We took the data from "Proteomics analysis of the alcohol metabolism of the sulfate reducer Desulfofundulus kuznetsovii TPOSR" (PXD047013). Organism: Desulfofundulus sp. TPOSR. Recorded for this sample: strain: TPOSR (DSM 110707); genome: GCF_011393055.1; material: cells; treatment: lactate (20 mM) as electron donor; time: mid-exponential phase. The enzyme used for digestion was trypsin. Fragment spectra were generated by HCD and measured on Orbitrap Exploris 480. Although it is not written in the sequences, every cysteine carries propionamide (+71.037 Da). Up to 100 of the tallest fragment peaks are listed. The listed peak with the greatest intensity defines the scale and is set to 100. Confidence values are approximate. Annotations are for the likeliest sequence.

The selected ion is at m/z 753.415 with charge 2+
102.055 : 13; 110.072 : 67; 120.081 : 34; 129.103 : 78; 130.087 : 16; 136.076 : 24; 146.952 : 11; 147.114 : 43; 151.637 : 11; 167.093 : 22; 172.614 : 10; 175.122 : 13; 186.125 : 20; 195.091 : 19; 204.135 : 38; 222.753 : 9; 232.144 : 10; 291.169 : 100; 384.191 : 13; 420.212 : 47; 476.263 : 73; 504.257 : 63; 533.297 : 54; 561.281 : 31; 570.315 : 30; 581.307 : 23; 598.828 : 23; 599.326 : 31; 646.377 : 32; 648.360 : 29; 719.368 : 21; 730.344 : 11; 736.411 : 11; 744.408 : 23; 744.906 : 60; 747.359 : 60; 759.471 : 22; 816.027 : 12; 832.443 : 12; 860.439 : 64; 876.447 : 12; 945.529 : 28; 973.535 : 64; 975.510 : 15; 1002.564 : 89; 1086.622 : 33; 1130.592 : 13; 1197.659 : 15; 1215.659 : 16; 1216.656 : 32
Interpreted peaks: 147.114 is y1, 204.135 is y2, 291.169 is y3, 420.212 is y4, 533.297 is y5, 646.377 is y6, 759.471 is y7, 945.529 is y8, 1002.564 is y9, 570.315 is y10++, 598.828 is y11++, 648.360 is y12++, 504.257 is b5, 561.281 is b6, 747.359 is b7, 860.439 is b8, 973.535 is b9, 1086.622 is b10, 1215.659 is b11, 129.103 is y1-H2O, 130.087 is y1-NH3, 186.125 is y2-H2O, 730.344 is b7-NH3, 1197.659 is b11-H2O, 599.326 is b11-H2O++, 476.263 is a5, 719.368 is a7, 744.408 is parent-H2O++, 744.906 is parent-NH3++, 167.093 is GH-CO internal, 195.091 is GH internal, 102.055 is imm. E, 110.072 is imm. H
Likeliest peptide: (pyro)-QVVGHGWLLLESGK
Reliability: 99%
Mods: cyclisation to pyroglutamate on the N-terminus | Elemental formula: C70H108N18O19 | Share of listed intensity explained: 83%